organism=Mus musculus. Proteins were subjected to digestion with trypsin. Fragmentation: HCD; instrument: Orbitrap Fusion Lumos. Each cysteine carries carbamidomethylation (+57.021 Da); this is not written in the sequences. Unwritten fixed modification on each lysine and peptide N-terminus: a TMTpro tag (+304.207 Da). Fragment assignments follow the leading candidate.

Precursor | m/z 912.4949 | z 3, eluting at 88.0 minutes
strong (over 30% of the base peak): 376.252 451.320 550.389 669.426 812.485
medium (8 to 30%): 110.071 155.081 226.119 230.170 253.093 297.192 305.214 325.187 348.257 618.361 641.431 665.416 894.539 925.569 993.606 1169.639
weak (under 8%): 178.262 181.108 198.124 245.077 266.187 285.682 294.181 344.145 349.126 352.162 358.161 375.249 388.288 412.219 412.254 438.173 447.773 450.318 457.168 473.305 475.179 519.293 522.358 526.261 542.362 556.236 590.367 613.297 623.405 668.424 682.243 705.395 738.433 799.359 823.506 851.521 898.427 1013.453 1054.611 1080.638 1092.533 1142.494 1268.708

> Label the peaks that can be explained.
451.320  y(1) +K
550.389  y(2) +V
665.416  y(3) +D
812.485  y(4) +F
925.569  y(5) +L
1054.611  y(6) +E
1169.639  y(7) +D
1268.708  y(8) +V
376.252  b(1) +A
473.305  b(2) +P
669.426  b(4) +PV
823.506  b(6) +PG
894.539  b(7) +A
993.606  b(8) +V
1080.638  b(9) +S
519.293  y(6)-NH3²⁺
348.257  a(1)
542.362  a(3)
641.431  a(4)
155.081  int PG
226.119  int PGA
245.077  int DE
294.181  int PPV
325.187  int VPGA
344.145  int EVD
358.161  int DEL
412.219  int PGAVS
305.214  whole tag

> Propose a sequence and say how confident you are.
#1 APPVPGAVSGGSGEVDELFDVK 0.99

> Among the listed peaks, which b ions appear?
b1, b2, b4, b6, b7, b8 and b9.

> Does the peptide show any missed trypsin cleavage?
Zero.

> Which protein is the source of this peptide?
Coatomer subunit epsilon (Cope, O89079), residues 2 to 23.